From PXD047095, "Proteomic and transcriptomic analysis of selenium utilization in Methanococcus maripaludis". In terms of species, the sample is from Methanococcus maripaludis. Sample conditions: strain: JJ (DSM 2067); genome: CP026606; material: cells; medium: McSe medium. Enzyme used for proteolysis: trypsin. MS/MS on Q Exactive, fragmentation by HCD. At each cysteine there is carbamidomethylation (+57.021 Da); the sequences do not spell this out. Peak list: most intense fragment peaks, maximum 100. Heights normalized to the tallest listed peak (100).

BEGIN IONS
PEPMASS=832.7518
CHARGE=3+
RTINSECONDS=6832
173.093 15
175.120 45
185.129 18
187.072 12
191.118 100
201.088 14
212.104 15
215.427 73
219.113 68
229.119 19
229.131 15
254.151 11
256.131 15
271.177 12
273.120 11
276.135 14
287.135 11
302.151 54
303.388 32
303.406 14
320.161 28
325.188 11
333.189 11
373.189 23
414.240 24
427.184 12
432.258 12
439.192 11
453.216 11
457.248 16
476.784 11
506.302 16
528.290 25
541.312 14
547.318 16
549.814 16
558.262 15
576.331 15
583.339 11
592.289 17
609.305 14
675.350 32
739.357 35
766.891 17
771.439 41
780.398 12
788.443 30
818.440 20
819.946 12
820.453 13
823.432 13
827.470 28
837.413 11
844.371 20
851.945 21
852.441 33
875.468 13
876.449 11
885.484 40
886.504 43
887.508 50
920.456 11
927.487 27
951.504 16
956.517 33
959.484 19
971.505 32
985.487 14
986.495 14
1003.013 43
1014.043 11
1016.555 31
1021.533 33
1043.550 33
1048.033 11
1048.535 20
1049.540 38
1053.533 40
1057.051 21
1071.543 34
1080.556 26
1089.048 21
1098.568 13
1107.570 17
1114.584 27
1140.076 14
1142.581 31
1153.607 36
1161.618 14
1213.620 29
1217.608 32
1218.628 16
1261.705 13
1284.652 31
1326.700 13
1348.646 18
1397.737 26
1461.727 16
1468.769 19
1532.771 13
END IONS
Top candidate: AFTATSSQGLALMHEVLFSAAGMR, fairly confident, 90%
Modifications: none
Share of listed intensity explained: 32%
Bond coverage: 17 of 23
Measured neutral mass: 2495.234 Da
Peak identities:
y1+: 175.120
a2+: 191.118
b2+: 219.113
int SQG: 273.120
int SAAG: 287.135
b3-H2O+: 302.151
b3+: 320.161
b4-H2O+: 373.189
y6+: 592.289
y11++: 609.305
y7+: 739.357
y14++: 766.891
y15++: 823.432
y16++: 851.945
y8+: 852.441
y9+: 951.504
y18++: 959.484
y19++: 1003.013
y20++: 1053.533
y10+: 1080.556
y21++: 1089.048
y11+: 1217.608
y12+: 1348.646
y13+: 1461.727
y14+: 1532.771